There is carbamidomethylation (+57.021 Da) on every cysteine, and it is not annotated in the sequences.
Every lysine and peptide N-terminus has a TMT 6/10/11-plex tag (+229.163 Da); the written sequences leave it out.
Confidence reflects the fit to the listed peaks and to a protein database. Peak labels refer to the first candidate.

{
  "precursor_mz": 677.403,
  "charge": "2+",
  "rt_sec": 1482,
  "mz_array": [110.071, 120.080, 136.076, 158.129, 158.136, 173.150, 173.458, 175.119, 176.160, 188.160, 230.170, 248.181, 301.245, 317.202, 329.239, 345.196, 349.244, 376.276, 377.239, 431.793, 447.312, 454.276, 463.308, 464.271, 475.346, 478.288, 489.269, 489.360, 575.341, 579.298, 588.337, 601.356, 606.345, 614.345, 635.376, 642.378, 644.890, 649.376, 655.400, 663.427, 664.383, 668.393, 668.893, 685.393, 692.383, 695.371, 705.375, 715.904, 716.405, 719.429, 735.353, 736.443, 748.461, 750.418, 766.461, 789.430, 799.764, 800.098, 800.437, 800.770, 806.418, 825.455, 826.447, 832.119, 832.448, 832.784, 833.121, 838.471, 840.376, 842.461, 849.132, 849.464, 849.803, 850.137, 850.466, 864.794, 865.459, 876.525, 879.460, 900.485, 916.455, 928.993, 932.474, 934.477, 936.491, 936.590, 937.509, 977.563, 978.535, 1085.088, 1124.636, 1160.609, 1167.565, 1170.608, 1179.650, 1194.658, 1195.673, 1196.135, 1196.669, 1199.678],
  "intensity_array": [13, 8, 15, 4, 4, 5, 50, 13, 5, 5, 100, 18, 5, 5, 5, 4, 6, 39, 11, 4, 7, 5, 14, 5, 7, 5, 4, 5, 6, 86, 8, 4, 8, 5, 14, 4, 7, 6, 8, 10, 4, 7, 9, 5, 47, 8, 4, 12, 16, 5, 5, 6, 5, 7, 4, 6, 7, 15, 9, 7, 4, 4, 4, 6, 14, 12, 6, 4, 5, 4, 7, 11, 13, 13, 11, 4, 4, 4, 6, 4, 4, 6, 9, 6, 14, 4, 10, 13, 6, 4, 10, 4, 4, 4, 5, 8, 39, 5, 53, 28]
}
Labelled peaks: 120.08 Imm-F | 230.17 tag ion | 349.24 a(1)+ | 376.28 y(1)+ | 377.24 b(1)+ | 475.35 y(2)+ | 478.29 b(2)+ | 588.34 b(3)-H2O+ | 606.35 b(3)+ | 635.38 y(3)+ | 668.39 prec-H2O++ | 668.89 prec-NH3++ | 719.43 b(4)+ | 748.46 y(4)+ | 876.53 y(5)+ | 879.46 b(5)+ | 977.56 y(6)+ | 978.54 b(6)+
Proposed peptide: FTQLCVK 0.90
Theoretical neutral mass: 1352.7892 Da
Bonds covered: 6 of 6
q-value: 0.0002
Precursor neutral mass: 1352.791 Da
Order taken from the database: none

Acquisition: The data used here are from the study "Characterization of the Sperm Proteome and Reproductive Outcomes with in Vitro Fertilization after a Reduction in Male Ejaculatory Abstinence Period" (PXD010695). The sample material stems from Homo sapiens. Digestion protease: trypsin. The measurements used Orbitrap Fusion as the mass spectrometer and HCD for fragmentation.